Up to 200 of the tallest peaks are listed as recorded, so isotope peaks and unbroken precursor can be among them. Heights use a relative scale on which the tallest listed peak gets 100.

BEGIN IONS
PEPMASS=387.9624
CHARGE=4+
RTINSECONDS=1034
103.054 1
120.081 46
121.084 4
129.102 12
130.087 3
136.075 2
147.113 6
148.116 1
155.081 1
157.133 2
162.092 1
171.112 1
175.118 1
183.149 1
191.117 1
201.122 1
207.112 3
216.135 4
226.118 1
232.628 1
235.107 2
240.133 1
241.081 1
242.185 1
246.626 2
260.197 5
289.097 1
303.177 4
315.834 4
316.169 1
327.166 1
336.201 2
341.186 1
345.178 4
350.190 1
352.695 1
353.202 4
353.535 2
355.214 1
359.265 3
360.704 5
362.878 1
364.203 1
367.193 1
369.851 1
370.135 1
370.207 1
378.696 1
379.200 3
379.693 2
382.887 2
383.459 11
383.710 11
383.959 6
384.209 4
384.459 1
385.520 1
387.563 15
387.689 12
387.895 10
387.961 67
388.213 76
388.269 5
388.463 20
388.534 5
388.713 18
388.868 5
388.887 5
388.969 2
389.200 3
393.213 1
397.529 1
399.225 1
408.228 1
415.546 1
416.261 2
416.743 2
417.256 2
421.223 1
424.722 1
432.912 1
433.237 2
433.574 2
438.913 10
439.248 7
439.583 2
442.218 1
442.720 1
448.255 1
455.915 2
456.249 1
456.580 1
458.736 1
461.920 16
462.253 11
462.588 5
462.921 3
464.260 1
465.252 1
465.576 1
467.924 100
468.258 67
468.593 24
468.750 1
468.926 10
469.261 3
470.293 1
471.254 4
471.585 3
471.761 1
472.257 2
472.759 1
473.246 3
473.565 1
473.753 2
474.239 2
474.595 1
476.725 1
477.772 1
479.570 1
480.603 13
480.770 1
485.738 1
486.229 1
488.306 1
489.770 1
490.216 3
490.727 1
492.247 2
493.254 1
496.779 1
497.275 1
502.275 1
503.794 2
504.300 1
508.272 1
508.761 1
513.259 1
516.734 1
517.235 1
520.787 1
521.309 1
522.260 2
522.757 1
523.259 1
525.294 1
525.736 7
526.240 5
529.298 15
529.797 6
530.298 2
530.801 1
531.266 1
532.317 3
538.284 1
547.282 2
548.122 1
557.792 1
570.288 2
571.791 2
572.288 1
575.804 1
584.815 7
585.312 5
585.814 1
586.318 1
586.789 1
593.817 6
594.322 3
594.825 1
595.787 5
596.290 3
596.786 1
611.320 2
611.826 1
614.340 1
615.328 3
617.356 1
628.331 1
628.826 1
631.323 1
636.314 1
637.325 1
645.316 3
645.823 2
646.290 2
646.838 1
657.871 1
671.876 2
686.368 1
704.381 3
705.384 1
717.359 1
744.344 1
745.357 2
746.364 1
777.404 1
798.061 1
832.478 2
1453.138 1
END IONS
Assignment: FSKEPQKSEEVLK (prob. 0.99)
Modified residues: none
Molecular formula: C69H113N17O23
Calculated monoisotopic mass: 1547.8195 Da
Share of listed intensity explained: 69%
Bonds covered: 12 of 12
Residues whose order the peaks leave open: none
Assigned peaks:
  120.08 immonium F
  121.08 immonium F iso1
  129.10 y1-H2O
  130.09 y1-NH3
  147.11 y1
  148.12 y1 iso1
  207.11 a2
  216.14 SK internal
  226.12 PQ internal
  235.11 b2
  242.19 y2-H2O
  246.63 b4++
  260.20 y2
  327.17 SKE-H2O internal
  345.18 SKE internal
  352.70 y6++
  353.20 y9+++
  353.54 y9+++ iso1
  359.27 y3
  383.46 parent-H2O++++
  383.71 parent-NH3++++
  383.96 parent-NH3++++ iso1
  384.21 parent-NH3++++ iso2
  384.46 parent-NH3++++ iso3
  387.96 parent++++
  388.21 parent++++ iso1
  388.46 parent++++ iso2
  388.71 parent++++ iso3
  397.53 b10+++
  408.23 y7-NH3++
  416.74 y7++
  438.91 y11+++
  439.25 y11+++ iso1
  439.58 y11+++ iso2
  467.92 y12+++
  468.26 y12+++ iso1
  468.59 y12+++ iso2
  468.93 y12+++ iso3
  470.29 y4-H2O
  474.24 b4-H2O
  480.77 y8++
  488.31 y4
  492.25 b4
  493.25 b4 iso1
  520.79 y9-NH3++
  522.26 b9-H2O++
  522.76 b9-H2O++ iso1
  523.26 b9-H2O++ iso2
  529.30 y9++
  529.80 y9++ iso1
  530.30 y9++ iso2
  530.80 y9++ iso3
  531.27 b9++
  570.29 PQKSE internal
  584.82 y10-H2O++
  585.31 y10-H2O++ iso1
  585.81 y10-H2O++ iso2
  586.32 y10-H2O++ iso3
  593.82 y10++
  594.32 y10++ iso1
  594.83 y10++ iso2
  595.79 b10++
  596.29 b10++ iso1
  596.79 b10++ iso2
  617.36 y5
  636.31 b11-H2O++
  645.32 b11++
  645.82 b11++ iso1
  657.87 y11++
  686.37 y6-H2O
  704.38 y6
  705.38 y6 iso1
  717.36 b6
  832.48 y7

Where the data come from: The sample: run type: standard. The experiment used HCD for fragmentation. No biological sample was used; the peptides were synthesised.